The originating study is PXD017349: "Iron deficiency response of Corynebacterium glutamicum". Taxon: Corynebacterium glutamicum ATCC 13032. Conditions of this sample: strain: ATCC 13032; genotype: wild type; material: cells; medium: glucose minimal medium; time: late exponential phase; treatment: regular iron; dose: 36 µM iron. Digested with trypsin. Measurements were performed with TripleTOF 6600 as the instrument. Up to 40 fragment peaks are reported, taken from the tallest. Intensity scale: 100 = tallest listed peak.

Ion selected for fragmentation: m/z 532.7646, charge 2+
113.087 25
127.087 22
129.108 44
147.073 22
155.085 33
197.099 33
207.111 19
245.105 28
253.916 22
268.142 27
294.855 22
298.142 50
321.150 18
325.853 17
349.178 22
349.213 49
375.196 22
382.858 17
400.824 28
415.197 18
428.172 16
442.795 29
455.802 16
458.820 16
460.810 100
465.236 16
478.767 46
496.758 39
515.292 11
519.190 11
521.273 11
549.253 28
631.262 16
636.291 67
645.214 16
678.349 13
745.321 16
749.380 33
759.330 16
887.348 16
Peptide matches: {"(+42.01)-TATLSAESSR": "90%"}
Mods: acetylation on the N-terminus
Error: +0.1 ppm
Explained intensity: 21%
Backbone bonds with an ion: 4 of 9
Protein: Class E sortase (Cgl2939, Q8NLK3)
Position in protein: 2-11
Observed mass: 1063.515 Da
Stretches of unproven order: T1-T3, A6-E7, S8-R10
Fragment annotation:
* 349.178 = y3
* 549.253 = y5
* 636.291 = y6
* 749.380 = y7
* 375.196 = y7^2
* 298.142 = b3-H2O